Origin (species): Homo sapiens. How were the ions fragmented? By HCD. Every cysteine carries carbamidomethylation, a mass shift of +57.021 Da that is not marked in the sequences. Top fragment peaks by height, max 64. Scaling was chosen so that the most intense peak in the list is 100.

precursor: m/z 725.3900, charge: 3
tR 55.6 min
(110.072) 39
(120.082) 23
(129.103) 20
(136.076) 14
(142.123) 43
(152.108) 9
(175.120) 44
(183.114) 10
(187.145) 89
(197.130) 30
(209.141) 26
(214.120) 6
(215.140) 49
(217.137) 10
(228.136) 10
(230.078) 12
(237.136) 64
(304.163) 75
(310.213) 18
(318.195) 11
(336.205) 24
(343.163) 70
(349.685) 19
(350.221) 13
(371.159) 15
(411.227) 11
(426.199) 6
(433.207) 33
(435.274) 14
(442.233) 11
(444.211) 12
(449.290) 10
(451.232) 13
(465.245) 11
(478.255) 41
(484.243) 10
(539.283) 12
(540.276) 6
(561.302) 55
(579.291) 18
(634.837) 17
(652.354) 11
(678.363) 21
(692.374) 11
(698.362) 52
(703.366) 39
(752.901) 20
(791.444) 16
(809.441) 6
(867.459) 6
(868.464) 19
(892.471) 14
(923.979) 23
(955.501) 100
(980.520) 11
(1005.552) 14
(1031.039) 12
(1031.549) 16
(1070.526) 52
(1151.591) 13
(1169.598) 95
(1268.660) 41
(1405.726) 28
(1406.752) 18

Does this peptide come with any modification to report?
No.

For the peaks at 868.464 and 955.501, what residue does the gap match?
Gap: 87.037 | Match: serine (S) | Residue mass: 87.032

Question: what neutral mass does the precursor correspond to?
That works out to 2173.148 Da: (m/z − 1.00728) × 3.

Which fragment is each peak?
y1 +R = 175.12; y2 +E = 304.16; y3 +E = 433.21; y4 +K = 561.30; y5 +H = 698.36; y5++ = 349.69; y7 +GL = 868.46; y8 +S = 955.50; y8++ = 478.26; y9 +D = 1070.53; y10 +V = 1169.60; y11 +V = 1268.66; y11++ = 634.84; y12 +H = 1405.73; y12++ = 703.37; y13++ +V = 752.90; y14++ +I = 809.44; y16++ +ND = 923.98; y17++ +I = 980.52; y18++ +T = 1031.04; b2 +IT = 215.14; y10-H2O = 1151.59; b2-H2O = 197.13; b3-H2O = 310.21; b5-H2O = 539.28; a2 = 187.15; int(VH-CO) = 209.14; int(IN) = 228.14; int(ND) = 230.08; int(VH) = 237.14; int(VHV) = 336.21; int(IND) = 343.16; int(IVH) = 350.22; int(VHVV) = 435.27; int(NDIV) = 442.23; int(TIND) = 444.21; int(IVHV) = 449.29; int(HVVD) = 451.23; int(DIVH) = 465.25; Imm-H = 110.07; y18++ isotope = 1031.55

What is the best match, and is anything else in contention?
ITINDIVHVVDSGLHKEER [99%]

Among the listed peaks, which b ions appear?
b2.

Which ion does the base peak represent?
The signal at m/z 955.501 is annotated y8: the last 8 residues (SGLHKEER), charge 1+.